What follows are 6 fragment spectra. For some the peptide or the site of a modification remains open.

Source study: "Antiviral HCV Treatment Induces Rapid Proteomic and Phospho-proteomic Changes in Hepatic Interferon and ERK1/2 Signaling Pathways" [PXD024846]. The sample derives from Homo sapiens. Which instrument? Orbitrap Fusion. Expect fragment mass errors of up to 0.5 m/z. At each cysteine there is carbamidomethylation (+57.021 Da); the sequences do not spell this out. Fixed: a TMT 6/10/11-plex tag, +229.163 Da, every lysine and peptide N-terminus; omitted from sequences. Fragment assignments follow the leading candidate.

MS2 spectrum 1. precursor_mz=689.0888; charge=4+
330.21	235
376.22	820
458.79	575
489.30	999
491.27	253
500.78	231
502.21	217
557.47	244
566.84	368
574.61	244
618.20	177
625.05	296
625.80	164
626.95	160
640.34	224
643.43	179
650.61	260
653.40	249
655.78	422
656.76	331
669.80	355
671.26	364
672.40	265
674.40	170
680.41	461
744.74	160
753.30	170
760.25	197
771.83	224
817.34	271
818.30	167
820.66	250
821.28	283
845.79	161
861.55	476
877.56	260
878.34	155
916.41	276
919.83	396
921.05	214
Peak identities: no assignments
Likeliest peptide: no confident match

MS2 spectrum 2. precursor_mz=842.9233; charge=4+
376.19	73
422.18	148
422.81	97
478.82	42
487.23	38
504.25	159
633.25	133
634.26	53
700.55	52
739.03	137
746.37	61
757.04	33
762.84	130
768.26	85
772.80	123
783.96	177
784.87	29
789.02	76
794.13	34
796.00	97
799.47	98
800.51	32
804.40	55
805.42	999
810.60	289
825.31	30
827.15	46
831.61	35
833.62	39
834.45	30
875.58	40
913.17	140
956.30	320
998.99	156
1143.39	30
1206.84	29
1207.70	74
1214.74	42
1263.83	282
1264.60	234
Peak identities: 376.19 y1 | 422.18 y5++ | 478.82 y6++ | 487.23 y2-NH3 | 504.25 y2 | 633.25 y3 | 634.26 y3 iso1 | 739.03 b14+++ or b8-H2O++ | 746.37 y4 | 757.04 y11++ | 762.84 b9-H3PO4++ | 805.42 b16+++ or a5 | 1206.84 b16++ | 1214.74 b17-H3PO4++ | 1263.83 b17++
Likeliest peptide: TPEEM(ox)KHS(ph)QSM(ox)IEDAQLPLEQK
Conf.: 40%
Alternatives: T(ph)PEEM(ox)KHSQSM(ox)IEDAQLPLEQK, probability 35%; TPEEM(ox)KHSQS(ph)M(ox)IEDAQLPLEQK, probability 25%

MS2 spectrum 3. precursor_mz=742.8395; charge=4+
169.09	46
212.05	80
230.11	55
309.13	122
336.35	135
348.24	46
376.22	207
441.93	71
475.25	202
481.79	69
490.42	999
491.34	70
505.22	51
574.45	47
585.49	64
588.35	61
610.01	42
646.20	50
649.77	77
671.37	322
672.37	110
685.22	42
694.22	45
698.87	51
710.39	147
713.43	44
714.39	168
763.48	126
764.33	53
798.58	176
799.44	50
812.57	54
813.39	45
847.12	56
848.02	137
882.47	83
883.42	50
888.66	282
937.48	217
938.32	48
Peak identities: 336.35 y4++ | 376.22 y1 | 441.93 y6++ | 475.25 y2 | 490.42 y7++ | 574.45 y3 | 646.20 b4 | 649.77 b10-H3PO4++ | 671.37 y4 | 672.37 y4 iso1 | 698.87 b10++ | 714.39 b11-H3PO4++ | 763.48 b11++ | 847.12 b13-H3PO4++ | 882.47 y6 | 883.42 y6 iso1
Likeliest peptide: SNSQSDS(ph)HDEEVS(ph)PTPPNPVVK
Conf.: 35%
Alternatives: SNSQS(ph)DSHDEEVS(ph)PTPPNPVVK, probability 25%; SNS(ph)QSDSHDEEVS(ph)PTPPNPVVK, probability 10%; SNSQSDS(ph)HDEEVSPT(ph)PPNPVVK, probability 10%

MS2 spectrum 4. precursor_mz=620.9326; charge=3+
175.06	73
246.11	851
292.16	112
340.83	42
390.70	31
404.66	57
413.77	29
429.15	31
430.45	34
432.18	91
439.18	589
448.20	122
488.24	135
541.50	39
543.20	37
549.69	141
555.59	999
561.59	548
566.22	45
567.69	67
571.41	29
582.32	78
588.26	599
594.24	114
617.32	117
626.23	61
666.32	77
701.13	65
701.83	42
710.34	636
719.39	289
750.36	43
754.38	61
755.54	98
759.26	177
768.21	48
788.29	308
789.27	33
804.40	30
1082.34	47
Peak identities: 175.06 y1 | 246.11 y2 | 292.16 b4-H3PO4++ | 340.83 b5-H3PO4++ | 404.66 b6-H3PO4++ | 429.15 y9-H3PO4++ | 432.18 y4 | 488.24 b7-H3PO4++ | 588.26 p-H3PO4+++ | 666.32 b11-H3PO4++ | 701.83 b12-H3PO4++ | 750.36 a5 | 759.26 b13-H3PO4++ | 788.29 y8 | 789.27 y8 iso1 | 1082.34 y11-H3PO4
Likeliest peptide: AGS(ph)RPQS(ph)PSGDADAR
Conf.: 95%

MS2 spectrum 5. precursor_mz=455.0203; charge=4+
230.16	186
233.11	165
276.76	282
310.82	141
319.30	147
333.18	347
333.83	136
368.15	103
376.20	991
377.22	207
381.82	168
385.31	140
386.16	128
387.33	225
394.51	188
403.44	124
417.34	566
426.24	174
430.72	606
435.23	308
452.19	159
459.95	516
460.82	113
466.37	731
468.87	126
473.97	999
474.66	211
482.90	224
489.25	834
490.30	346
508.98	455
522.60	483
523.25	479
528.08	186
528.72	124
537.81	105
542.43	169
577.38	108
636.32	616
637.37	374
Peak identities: 276.76 b3-H3PO4++ | 333.18 b4-H3PO4++ | 376.20 y1 | 377.22 y1 iso1 | 381.82 b5-H3PO4++ | 387.33 y4++ | 417.34 b6-H3PO4++ | 430.72 p-H3PO4++++ | 466.37 b6++ | 473.97 b7-H3PO4++ | 489.25 y2 | 490.30 y2 iso1 | 522.60 b7++ | 528.08 y7++ | 542.43 b8-H3PO4++ | 636.32 y3
Likeliest peptide: RPS(ph)LPALHFIK
Conf.: 99%

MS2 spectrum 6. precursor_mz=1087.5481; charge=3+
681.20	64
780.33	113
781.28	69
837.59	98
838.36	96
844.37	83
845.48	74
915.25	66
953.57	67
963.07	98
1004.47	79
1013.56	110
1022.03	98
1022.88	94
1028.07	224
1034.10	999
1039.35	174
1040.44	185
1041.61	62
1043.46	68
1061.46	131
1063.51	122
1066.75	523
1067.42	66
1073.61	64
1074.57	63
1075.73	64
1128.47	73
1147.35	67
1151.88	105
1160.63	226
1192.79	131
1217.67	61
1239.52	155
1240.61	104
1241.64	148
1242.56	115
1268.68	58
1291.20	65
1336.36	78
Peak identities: no assignments
Likeliest peptide: unassigned